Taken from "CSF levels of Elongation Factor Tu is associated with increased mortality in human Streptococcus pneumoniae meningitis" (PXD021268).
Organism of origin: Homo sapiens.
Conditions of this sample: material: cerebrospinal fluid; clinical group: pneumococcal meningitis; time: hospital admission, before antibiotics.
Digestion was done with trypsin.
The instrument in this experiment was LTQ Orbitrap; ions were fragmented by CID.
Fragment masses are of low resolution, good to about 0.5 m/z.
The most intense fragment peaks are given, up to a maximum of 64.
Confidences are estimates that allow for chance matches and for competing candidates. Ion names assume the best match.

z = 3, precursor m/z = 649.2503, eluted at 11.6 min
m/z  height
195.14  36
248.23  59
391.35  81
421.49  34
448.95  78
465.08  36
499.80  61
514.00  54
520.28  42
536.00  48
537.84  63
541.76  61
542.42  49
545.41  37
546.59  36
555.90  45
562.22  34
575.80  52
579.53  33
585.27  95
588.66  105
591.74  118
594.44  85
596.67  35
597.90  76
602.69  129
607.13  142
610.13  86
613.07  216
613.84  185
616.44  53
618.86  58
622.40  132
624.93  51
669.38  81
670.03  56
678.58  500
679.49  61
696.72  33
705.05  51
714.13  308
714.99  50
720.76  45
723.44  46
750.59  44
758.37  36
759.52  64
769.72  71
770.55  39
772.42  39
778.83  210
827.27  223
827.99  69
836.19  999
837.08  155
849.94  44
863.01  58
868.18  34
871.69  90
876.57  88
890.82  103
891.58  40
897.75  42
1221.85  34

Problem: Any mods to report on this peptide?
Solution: Yes; carbamidomethylation on the N-terminus and oxidation on M1.

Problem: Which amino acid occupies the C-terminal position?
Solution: Lysine, K.

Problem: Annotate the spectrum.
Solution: {"836.19": "y16++", "678.58": "y13++", "714.13": "y14++", "827.27": "y16-H2O++ or y16-NH3++", "778.83": "y15++", "585.27": "b11-H2O++", "871.69": "y17++", "594.44": "b11++", "669.38": "y13-H2O++", "391.35": "b3+", "759.52": "y7+", "541.76": "y10++", "849.94": "b16++", "520.28": "b4+"}

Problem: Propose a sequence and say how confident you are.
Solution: [+57.0215]-M[+15.9949]ADEAGSEADHEGTHSTK, probability 85%

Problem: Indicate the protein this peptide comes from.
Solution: Fibrinogen alpha chain (FGA, P02671), residues 603 to 620.

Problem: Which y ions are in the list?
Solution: y7, y10, y13, y14, y15, y16 and y17.

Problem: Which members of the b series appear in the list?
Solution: b3, b4, b11 and b16.

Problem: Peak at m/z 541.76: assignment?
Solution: The ion y10++ gives the peak at m/z 541.76; it corresponds to the last 10 residues (ADHEGTHSTK), charge 2+.